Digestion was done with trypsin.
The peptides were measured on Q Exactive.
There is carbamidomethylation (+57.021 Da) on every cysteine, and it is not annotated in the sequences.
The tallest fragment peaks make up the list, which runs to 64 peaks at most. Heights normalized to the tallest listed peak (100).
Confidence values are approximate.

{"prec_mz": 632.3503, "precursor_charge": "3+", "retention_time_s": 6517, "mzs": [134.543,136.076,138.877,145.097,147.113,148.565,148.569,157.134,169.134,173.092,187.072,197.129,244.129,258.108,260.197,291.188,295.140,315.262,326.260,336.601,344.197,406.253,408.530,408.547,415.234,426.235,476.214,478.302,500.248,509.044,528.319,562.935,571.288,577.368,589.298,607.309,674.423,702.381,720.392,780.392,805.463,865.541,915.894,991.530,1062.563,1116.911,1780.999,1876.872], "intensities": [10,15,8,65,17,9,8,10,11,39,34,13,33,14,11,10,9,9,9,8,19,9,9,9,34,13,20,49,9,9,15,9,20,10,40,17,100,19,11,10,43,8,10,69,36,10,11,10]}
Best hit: TAALSYLIAGEMPVFALK
Match confidence: 99%
Molecular formula: C89H143N19O24S
Theoretical neutral mass: 1894.0274 Da
Error: +0.9 ppm
Explained intensity: 75%
Backbone bonds with an ion: 12 of 17
Order taken from the database: T1-A2, L4-Y6, G10-E11, F15-A16
Labelled peaks: 136.076 is immonium Y, 145.097 is a2, 147.113 is y1, 169.134 is PV-CO internal, 173.092 is b2, 187.072 is GE internal, 197.129 is PV internal, 244.129 is b3, 258.108 is AGE internal, 260.197 is y2, 344.197 is PVF internal, 415.234 is PVFA internal, 426.235 is b5-H2O, 478.302 is y4, 528.319 is PVFAL internal, 577.368 is y5, 589.298 is b6-H2O, 607.309 is b6, 674.423 is y6, 702.381 is b7-H2O, 720.392 is b7, 805.463 is y7, 991.530 is y9, 1062.563 is y10